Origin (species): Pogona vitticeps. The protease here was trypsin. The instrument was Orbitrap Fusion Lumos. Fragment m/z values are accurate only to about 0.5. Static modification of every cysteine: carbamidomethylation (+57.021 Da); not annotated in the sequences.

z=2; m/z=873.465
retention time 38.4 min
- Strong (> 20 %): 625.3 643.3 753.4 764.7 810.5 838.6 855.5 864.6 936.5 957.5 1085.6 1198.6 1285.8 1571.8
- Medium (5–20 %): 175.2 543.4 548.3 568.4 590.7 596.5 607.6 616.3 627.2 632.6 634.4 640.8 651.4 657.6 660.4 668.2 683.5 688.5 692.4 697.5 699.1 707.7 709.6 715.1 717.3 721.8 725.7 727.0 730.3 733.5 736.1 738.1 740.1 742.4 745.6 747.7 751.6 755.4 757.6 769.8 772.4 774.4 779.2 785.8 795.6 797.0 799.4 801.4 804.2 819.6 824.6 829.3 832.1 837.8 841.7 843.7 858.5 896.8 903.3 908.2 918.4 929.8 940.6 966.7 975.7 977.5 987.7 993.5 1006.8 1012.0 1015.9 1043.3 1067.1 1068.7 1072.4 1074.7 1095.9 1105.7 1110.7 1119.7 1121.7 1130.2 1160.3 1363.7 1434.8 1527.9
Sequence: AFGGQSLKFGKGGQAHR 99%
Molecular formula: C77H120N26O21; Explained intensity: 49%; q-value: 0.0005; Protein match: Succinate dehydrogenase [ubiquinone] flavoprotein subunit, mitochondrial (SDHA, A0A6J0VEE9); Position in protein: 169-185; Measured neutral mass: 1744.915 Da
Peak annotations:
- y1, 175.2
- y10++, 543.4
- b6, 548.3
- y5, 568.4
- y6, 625.3
- y12-H2O++, 634.4
- b7-H2O, 643.3
- y13++, 707.7
- y14++, 736.1
- y7, 753.4
- y15++, 764.7
- b8-NH3, 772.4
- y8, 810.5
- precursor-H2O++, 864.6
- b9-H2O, 918.4
- b9, 936.5
- y9, 957.5
- b10, 993.5
- y10, 1085.6
- b11, 1121.7
- y11, 1198.6
- y12, 1285.8
- b14, 1363.7
- b15, 1434.8
- y15, 1527.9
- b16, 1571.8